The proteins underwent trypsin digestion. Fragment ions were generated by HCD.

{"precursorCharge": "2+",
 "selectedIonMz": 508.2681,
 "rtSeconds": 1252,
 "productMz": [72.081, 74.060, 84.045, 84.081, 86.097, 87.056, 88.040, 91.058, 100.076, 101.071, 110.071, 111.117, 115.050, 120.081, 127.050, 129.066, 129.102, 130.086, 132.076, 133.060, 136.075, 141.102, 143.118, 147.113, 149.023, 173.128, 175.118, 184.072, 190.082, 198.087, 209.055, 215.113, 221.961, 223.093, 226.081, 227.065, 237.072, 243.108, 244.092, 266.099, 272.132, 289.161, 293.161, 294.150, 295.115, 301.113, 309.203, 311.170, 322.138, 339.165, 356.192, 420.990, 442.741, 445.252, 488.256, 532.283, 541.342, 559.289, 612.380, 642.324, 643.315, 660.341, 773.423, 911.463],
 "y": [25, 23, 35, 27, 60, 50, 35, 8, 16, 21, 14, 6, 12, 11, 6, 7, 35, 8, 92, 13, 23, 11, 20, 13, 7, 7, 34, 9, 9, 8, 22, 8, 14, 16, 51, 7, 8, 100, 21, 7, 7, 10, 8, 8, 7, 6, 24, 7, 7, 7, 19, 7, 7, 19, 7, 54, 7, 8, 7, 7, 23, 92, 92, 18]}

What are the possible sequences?
NQLQSGVNR (0.99)

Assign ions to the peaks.
  72.081 imm(V)
  84.045 imm(Q-NH3)
  86.097 imm(L/I)
  87.056 a1
  101.071 imm(Q)
  175.118 y1
  215.113 a2
  226.081 b2-NH3
  243.108 b2
  272.132 y2-NH3
  289.161 y2
  339.165 b3-NH3
  356.192 b3
  445.252 y4
  532.283 y5
  642.324 y6-H2O
  643.315 y6-NH3
  660.341 y6
  773.423 y7

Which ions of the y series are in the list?
y1, y2, y4, y5, y6 and y7.

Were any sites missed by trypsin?
The peptide contains none.

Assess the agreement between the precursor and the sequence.
Theory gives m/z 508.2676; the error is then +1.0 ppm.

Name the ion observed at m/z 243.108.
That peak, m/z 243.108, is b2: the first 2 residues (NQ), charge 1+.